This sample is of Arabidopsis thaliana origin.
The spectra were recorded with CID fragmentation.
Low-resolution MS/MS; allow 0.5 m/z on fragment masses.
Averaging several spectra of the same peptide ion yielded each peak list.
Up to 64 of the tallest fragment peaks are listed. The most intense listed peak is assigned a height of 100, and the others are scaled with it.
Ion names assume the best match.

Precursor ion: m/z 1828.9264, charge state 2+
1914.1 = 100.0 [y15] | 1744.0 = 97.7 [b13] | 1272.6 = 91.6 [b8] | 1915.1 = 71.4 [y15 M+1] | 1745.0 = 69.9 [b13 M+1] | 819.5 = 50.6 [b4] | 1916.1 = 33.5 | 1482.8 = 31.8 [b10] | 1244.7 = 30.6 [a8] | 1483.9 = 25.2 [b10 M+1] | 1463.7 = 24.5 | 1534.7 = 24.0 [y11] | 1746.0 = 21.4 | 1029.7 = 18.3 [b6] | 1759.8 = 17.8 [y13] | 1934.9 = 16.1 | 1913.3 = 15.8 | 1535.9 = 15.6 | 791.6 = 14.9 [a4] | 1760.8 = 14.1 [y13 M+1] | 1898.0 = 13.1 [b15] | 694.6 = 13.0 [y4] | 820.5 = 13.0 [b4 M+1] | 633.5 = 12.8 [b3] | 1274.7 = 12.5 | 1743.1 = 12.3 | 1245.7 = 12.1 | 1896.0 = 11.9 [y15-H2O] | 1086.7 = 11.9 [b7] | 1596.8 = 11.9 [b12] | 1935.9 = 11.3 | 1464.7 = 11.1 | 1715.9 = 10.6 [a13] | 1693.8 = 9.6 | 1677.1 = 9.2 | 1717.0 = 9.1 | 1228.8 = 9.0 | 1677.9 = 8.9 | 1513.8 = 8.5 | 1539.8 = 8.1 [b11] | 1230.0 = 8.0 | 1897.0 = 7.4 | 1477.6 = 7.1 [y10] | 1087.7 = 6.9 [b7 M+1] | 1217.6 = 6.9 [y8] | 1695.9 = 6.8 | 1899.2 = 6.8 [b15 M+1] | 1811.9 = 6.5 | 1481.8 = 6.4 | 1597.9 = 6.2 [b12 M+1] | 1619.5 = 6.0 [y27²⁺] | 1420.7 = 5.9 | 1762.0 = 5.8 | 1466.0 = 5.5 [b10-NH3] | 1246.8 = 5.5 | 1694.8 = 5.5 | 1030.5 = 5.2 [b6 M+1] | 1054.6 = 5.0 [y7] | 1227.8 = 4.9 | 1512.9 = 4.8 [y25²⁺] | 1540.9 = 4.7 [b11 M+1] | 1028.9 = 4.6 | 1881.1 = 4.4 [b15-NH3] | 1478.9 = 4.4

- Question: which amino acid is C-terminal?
  Lysine (K).

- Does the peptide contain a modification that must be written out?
  Reportable modification: yes; an iTRAQ 8-plex tag on the N-terminus, carbamidomethylation on C22 and an iTRAQ 8-plex tag on K28.

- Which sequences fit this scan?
  [iTRAQ8plex]-DVNWPLGWPIGGFPGPQGPYYC[Carbamidomethyl]SIGADK[iTRAQ8plex]
How sure: 99%

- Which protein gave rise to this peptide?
  Glutamine synthetase cytosolic isozyme 1-2 (GLN1-2, Q8LCE1), residues 138 to 165.

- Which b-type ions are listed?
  b3, b4, b6, b7, b8, b10, b11, b12, b13 and b15.

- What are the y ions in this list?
  y4, y7, y8, y10, y11, y13, y15, y25 and y27.

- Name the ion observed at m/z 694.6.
  The ion observed at m/z 694.6 is y4. It represents the last 4 residues (GADK), charge 1+.